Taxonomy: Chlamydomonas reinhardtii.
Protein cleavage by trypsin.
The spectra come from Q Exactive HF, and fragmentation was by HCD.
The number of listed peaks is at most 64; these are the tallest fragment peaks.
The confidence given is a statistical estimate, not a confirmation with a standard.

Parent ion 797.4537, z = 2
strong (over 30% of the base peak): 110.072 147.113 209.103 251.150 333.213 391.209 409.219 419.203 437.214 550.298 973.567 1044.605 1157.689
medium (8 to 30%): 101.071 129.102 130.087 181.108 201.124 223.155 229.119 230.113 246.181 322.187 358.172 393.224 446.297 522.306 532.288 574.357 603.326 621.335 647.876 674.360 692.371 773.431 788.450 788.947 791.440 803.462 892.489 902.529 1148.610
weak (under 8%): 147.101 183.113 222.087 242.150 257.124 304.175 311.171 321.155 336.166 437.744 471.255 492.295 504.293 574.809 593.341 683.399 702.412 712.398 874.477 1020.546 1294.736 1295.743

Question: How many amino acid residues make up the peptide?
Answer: A total of 15 residues.

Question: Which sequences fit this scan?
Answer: EVAHLAAVTQQLSVK
Est. probability: 0.99

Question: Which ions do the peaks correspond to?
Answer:
y1: 147.113
y2: 246.181
y3: 333.213
y4: 446.297
y5: 574.357
y6: 702.412
y7: 803.462
y8: 902.529
y9: 973.567
y10: 1044.605
y11: 1157.689
y12: 1294.736
y12++: 647.876
y13++: 683.399
b2: 229.119
b4: 437.214
b5: 550.298
b6: 621.335
b7: 692.371
b8: 791.440
b9: 892.489
b10: 1020.546
b11: 1148.610
b11++: 574.809
y1-H2O: 129.102
y1-NH3: 130.087
b4-H2O: 419.203
b5-H2O: 532.288
b6-H2O: 603.326
b7-H2O: 674.360
b8-H2O: 773.431
b9-H2O: 874.477
b9-H2O++: 437.744
a2: 201.124
a4: 409.219
a5: 522.306
a6: 593.341
p-H2O++: 788.450
int AH-CO: 181.108
int AH: 209.103
int HL-CO: 223.155
int TQ: 230.113
int QL: 242.150
int HL: 251.150
int QQ: 257.124
int AHL: 322.187
int TQQ: 358.172
int AHLA: 393.224
int TQQL: 471.255
imm. Q: 101.071
imm. H: 110.072
p-H2O++ iso1: 788.947
y12 iso1: 1295.743

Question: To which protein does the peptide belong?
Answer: Tektin (CHLREDRAFT_24358, A8J8F6), residues 363 to 377.